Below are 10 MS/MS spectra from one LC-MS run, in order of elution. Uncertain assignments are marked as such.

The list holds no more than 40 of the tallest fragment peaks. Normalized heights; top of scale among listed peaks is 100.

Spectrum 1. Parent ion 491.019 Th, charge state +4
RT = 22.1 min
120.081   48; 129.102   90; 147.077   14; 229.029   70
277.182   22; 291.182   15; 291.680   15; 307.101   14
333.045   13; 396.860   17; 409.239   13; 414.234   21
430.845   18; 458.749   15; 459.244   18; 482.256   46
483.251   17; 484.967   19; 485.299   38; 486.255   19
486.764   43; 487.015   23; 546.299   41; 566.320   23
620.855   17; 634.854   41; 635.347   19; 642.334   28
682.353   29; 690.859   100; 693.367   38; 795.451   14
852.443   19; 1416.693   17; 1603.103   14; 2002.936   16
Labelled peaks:
- 546.299: y5
- 693.367: y6 +F
- 642.334: y11 2+
- 690.859: y12 2+ +P
- 291.182: b5 2+
- 566.320: b10 2+
- 634.854: b11 2+ +H
- 682.353: y12-NH3 2+
- 486.764: prec-NH3 4+
- 120.081: imm(F)
- 487.015: prec-NH3 4+ isotope
Candidate: KRQPAPPREAHFVRTNG (very likely)
Modifications: none
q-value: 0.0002
Residues the ladder does not order: K1-A5, P7-A10, V13-G17

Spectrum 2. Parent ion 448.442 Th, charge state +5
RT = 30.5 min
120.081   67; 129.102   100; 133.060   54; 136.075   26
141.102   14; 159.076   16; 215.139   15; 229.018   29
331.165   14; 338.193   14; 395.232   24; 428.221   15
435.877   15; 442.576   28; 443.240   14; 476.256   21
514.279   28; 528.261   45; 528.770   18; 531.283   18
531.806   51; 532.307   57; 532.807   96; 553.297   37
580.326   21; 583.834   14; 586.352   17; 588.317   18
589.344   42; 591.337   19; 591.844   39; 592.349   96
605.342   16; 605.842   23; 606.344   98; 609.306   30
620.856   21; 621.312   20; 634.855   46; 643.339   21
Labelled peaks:
- 528.261: y10 2+
- 621.312: y12 2+ +SV
- 331.165: b3 +KSD
- 428.221: b4 +P
- 592.349: b12 2+
- 395.232: b12 3+
- 583.834: b12-NH3 2+
Candidate: KSDPGKTGLLSVAEGKESRHAA (toss-up)

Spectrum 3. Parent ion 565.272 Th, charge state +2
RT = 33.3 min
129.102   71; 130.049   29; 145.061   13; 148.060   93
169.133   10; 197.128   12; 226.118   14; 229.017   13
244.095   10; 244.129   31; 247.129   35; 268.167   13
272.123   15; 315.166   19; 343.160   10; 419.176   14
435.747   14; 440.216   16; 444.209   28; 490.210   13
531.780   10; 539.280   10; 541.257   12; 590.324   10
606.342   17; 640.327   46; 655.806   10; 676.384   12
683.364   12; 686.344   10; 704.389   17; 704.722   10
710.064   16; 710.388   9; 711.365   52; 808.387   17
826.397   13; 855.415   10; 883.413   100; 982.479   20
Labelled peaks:
- 148.060: y1 +E
- 247.129: y2 +V
- 419.176: y4 +DG
- 490.210: y5 +A
- 686.344: y7 +PV
- 244.129: b2 +KD
- 444.209: b4 +EA
- 541.257: b5 +P
- 640.327: b6 +V
- 711.365: b7 +A
- 826.397: b8 +D
- 883.413: b9 +G
- 982.479: b10 +V
- 130.049: y1-H2O
- 226.118: b2-H2O
- 808.387: b8-H2O
- 855.415: a9
- 169.133: int. PV-CO
- 197.128: int. PV
- 268.167: int. APV
- 272.123: int. DGV
- 343.160: int. VADG
- 440.216: int. PVADG
- 539.280: int. PVADGV
Candidate: KDEAPVADGVE (near certain)
Modifications: none
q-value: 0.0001
Residues the ladder does not order: K1-D2, E3-A4

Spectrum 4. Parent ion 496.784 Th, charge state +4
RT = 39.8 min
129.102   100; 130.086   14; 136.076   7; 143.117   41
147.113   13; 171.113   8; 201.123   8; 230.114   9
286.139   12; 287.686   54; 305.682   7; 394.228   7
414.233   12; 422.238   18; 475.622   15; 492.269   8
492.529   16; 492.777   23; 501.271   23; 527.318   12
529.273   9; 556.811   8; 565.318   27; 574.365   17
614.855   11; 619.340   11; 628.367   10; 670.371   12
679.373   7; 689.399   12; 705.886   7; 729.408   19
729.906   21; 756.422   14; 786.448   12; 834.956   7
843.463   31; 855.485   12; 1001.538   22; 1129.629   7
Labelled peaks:
- 147.113: y1 +K
- 574.365: y5
- 287.686: y5 2+
- 689.399: y6 +D
- 786.448: y7 +P
- 843.463: y8 +G
- 422.238: y8 2+
- 1001.538: y10 +GT
- 501.271: y10 2+
- 1129.629: y11 +K
- 565.318: y11 2+
- 614.855: y12 2+ +V
- 729.408: y14 2+ +TQ
- 619.340: y18 3+
- 414.233: b4
- 527.318: b5 +L
- 628.367: b6 +T
- 756.422: b7 +Q
- 855.485: b8 +V
- 705.886: b14 2+
- 129.102: y1-H2O
- 130.086: y1-NH3
- 492.269: y10-H2O 2+
- 556.811: y11-NH3 2+
- 670.371: y13-NH3 2+
- 834.956: y16-NH3 2+
- 305.682: b6-H2O 2+
- 492.529: prec-NH3 4+
- 143.117: int. GI-CO
- 171.113: int. GI
- 230.114: int. TQ
- 286.139: int. GID
- 492.777: prec-NH3 4+ isotope
- 729.906: y14 2+ isotope
Candidate: KGIDLTQVKGTGPDGRITK (near certain)
Modifications: none
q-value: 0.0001
Residues the ladder does not order: G2-D4, G10-T11, G15-T18

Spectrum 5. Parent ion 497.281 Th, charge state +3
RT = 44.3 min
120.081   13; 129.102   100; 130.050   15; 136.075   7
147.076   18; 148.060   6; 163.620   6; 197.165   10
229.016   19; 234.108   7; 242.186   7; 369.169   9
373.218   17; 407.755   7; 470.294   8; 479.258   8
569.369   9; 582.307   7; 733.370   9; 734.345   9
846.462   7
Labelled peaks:
- 147.076: y1 +Q
- 234.108: y2 +S
- 242.186: b2 +KL
- 470.294: b4 +VE
- 569.369: b5 +V
- 130.050: y1-NH3
Candidate: KLVEVIKTPM(ox)TSQ (very likely)
Modifications: oxidation on M10
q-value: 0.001
Residues the ladder does not order: K1-L2, V3-E4, I6-T11

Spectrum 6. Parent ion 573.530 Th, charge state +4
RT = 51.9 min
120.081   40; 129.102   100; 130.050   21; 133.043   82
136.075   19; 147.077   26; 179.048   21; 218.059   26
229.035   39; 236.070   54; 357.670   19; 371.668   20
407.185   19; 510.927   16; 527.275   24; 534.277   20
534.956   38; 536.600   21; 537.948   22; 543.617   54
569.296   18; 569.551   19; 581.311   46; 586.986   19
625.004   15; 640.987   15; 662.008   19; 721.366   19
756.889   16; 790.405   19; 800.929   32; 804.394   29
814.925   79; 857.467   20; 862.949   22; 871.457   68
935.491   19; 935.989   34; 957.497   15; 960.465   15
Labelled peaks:
- 236.070: y2 +C(cam)G
- 371.668: b6 2+
- 407.185: b7 2+ +A
- 814.925: b15 2+
- 543.617: b15 3+
- 871.457: b16 2+ +L
- 581.311: b16 3+
- 935.491: b17 2+ +Q
- 218.059: y2-H2O
- 862.949: b16-NH3 2+
- 120.081: imm(F)
- 133.043: imm(C(cam))
- 935.989: b17 2+ isotope
Candidate: KSM(ox)QNHAAVFRVGSVLQEGC(cam)G (very likely)
Modifications: oxidation on M3 and carbamidomethylation on C20
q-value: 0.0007
Residues the ladder does not order: K1-H6, A8-V15, E18-G19, C20-G21

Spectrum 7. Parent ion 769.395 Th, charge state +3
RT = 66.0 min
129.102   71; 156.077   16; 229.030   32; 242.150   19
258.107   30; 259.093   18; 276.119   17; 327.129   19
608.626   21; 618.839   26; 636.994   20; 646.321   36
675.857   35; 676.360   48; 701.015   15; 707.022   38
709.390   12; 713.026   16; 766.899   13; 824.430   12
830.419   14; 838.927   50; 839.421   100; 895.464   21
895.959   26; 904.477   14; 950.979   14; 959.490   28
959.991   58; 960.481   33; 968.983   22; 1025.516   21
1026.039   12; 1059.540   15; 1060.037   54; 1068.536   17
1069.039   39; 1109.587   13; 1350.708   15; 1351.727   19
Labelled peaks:
- 276.119: y2 +QE
- 1025.516: y18 2+
- 618.839: b12 2+
- 1350.708: b13 +N
- 675.857: b13 2+
- 838.927: b16 2+ +PND
- 895.464: b17 2+ +I
- 959.490: b18 2+ +Q
- 258.107: y2-H2O
- 259.093: y2-NH3
- 830.419: b16-NH3 2+
- 950.979: b18-NH3 2+
- 327.129: int. PND
- 676.360: b13 2+ isotope
- 839.421: b16 2+ isotope
- 895.959: b17 2+ isotope
- 959.991: b18 2+ isotope
Candidate: KGAGPEIRDAIQNPNDIQLQE (very likely)
Modifications: none
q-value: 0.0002
Residues the ladder does not order: K1-A3, G4-Q12, P14-D16, Q20-E21

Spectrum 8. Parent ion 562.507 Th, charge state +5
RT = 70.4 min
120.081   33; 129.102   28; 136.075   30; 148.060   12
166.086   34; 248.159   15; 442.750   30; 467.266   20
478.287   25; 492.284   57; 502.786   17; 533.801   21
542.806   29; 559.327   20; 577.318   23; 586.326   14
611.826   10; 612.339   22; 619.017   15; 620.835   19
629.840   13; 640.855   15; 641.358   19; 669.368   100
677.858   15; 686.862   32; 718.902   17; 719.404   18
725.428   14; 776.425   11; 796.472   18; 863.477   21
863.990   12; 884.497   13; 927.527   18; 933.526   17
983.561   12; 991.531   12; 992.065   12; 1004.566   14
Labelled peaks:
- 248.159: y2 +TK
- 612.339: y5 +HQV
- 725.428: y6 +I
- 796.472: y7 +A
- 933.526: y8 +H
- 467.266: y8 2+
- 1004.566: y9 +A
- 502.786: y9 2+
- 559.327: y10 2+ +L
- 640.855: y11 2+ +Y
- 669.368: y12 2+ +G
- 718.902: y13 2+ +V
- 991.531: y19 2+
- 884.497: b9
- 442.750: b9 2+
- 983.561: b10 +V
- 492.284: b10 2+
- 542.806: b11 2+ +T
- 586.326: b12 2+ +S
- 629.840: b13 2+ +S
- 686.862: b14 2+ +N
- 129.102: y1-H2O
- 533.801: b11-H2O 2+
- 577.318: b12-H2O 2+
- 620.835: b13-H2O 2+
- 677.858: b14-H2O 2+
- 136.075: imm(Y)
- 641.358: y11 2+ isotope
- 719.404: y13 2+ isotope
Candidate: KDGRISVAGVTSSNVGYLAHAIHQVTK (near certain)
Modifications: none
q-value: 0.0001
Residues the ladder does not order: K1-A8, H23-V25, T26-K27

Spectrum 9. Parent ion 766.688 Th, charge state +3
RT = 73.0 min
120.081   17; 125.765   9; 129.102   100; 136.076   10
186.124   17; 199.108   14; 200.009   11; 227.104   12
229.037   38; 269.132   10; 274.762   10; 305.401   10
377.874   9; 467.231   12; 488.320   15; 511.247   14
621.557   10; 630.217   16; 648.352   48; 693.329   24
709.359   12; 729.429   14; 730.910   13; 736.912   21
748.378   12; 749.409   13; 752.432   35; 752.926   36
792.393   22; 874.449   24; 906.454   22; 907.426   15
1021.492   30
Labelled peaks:
- 1021.492: y9
- 511.247: y9 2+
- 488.320: b4
- 648.352: b5 +C(cam)
- 874.449: b7 +PE
- 907.426: y8-NH3
- 630.217: int. PEC(cam)EN
- 120.081: imm(F)
Candidate: KFVLC(cam)PEC(cam)ENPETDLHVNP (toss-up)

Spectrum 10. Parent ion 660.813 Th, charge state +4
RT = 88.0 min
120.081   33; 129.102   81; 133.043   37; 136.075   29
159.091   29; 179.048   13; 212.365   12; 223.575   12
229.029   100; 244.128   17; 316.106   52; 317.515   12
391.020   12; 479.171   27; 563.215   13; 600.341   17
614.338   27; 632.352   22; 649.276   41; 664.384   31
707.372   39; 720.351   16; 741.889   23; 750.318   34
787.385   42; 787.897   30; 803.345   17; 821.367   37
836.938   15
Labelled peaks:
- 179.048: y1 +C(cam)
- 316.106: y2 +H
- 479.171: y3 +Y
- 649.276: y5 +GL
- 750.318: y6 +T
- 821.367: y7 +A
- 614.338: b11 2+
- 707.372: b13 2+ +AD
- 787.385: b14 2+ +C(cam)
- 803.345: y7-H2O
- 133.043: imm(C(cam))
- 136.075: imm(Y)
- 159.091: imm(W)
Candidate: KLDELGSKGLWADC(cam)VM(ox)ATGLYHC(cam) (very likely)
Modifications: carbamidomethylation on C14, oxidation on M16 and carbamidomethylation on C23
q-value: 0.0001
Residues the ladder does not order: K1-W11, A12-D13, V15-M16, G19-L20

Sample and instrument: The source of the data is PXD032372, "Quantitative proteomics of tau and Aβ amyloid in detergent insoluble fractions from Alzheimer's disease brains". This one is from Homo sapiens. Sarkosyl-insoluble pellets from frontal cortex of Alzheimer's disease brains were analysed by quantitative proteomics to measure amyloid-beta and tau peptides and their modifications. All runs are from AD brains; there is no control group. The sample: material: frontal cortex; clinical group: Alzheimer's disease. Proteolytic enzyme: Lys-N. Fragmentation was carried out by HCD, with Orbitrap Eclipse as the instrument.